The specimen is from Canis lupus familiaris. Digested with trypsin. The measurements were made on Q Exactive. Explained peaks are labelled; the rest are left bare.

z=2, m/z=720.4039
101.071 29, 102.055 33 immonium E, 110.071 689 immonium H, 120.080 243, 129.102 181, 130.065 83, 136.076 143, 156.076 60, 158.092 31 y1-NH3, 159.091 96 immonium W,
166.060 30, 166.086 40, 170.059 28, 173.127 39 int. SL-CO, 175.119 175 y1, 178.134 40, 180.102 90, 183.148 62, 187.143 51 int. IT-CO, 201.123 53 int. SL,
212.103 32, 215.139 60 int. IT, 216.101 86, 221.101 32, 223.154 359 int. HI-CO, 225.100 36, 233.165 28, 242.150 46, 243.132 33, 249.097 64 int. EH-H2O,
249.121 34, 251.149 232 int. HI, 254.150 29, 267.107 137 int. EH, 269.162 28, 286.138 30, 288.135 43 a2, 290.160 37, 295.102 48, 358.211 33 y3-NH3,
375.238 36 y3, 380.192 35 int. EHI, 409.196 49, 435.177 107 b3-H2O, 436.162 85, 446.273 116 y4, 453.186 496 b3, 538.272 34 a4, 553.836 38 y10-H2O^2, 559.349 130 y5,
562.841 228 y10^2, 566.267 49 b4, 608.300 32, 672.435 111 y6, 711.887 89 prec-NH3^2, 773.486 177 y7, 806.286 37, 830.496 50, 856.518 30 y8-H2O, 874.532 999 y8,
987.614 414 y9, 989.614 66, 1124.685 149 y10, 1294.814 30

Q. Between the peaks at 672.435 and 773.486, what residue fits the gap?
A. Gap of 101.051 observed, consistent with residue mass 101.048 for threonine (T).

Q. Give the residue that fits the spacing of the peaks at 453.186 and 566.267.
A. The spacing comes out at 113.081. That corresponds to leucine or isoleucine (L/I), residue mass 113.084.

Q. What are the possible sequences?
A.
#1 WEHITTLIASLR (confident)